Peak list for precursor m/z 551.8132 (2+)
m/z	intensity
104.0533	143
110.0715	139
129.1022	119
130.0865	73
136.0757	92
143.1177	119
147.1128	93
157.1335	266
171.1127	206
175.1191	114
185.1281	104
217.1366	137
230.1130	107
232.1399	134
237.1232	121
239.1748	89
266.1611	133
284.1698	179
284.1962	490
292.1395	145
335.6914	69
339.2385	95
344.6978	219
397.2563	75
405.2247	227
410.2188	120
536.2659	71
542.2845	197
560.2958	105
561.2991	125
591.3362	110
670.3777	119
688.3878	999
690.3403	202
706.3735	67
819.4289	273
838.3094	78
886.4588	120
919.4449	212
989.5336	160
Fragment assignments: 147.1128 is y1 | 284.1698 is y2 | 397.2563 is y3 | 591.3362 is y5 | 688.3878 is y6 | 344.6978 is y6(2+) | 819.4289 is y7 | 410.2188 is y7(2+) | 989.5336 is y9 | 171.1127 is b2 | 284.1962 is b3 | 706.3735 is b7 | 129.1022 is y1-H2O | 130.0865 is y1-NH3 | 266.1611 is y2-H2O | 143.1177 is a2 | 292.1395 is int PGH | 405.2247 is int PGHI | 542.2845 is int PGHIH | 104.0533 is immonium M | 110.0715 is immonium H
Proposed peptide: IGIMPGHIHK (very strong)
Formula: C50H83N15O11S
Calculated mass: 1101.6117 Da
Precursor error: +0.1 ppm
Share of listed intensity explained: 64%
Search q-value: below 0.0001
Protein match: Succinate--CoA ligase [ADP/GDP-forming] subunit alpha, mitochondrial (SUCLG1, P53597)
Residues: 183-192
Precursor neutral mass: 1101.612 Da
Stretches of unproven order: G6-H7

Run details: The sample under study is from Homo sapiens. Sample details: material: tumor tissue; clinical group: adamantinomatous craniopharyngioma. enzyme=trypsin. The instrument was Q Exactive Plus, and the fragmentation method was HCD.